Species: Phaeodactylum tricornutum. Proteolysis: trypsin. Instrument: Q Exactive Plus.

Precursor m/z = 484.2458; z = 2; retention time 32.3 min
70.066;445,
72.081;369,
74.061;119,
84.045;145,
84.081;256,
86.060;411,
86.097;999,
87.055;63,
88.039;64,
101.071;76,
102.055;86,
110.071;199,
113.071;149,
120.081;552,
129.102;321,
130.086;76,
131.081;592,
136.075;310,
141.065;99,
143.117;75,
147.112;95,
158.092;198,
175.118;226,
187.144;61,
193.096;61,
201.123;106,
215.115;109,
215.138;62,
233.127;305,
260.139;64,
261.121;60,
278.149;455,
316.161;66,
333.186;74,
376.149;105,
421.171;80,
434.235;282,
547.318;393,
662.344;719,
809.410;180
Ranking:
1) (+57.02)-TFDITTGR: 85%
Formula: C41H66N12O15; Calculated monoisotopic mass: 966.4771 Da; Stretches of unproven order: T6-G7
Explained peaks: Imm-T 74.061 | Imm-L/I 86.097 | Imm-D 88.039 | Imm-F 120.081 | a1 131.081 | y1-NH3 158.092 | y1 175.118 | internal-IT-CO 187.144 | y2-NH3 215.115 | internal-IT 215.138 | a2 278.149 | y3-NH3 316.161 | y3 333.186 | b3 421.171 | y4 434.235 | y5 547.318 | y6 662.344 | y7 809.410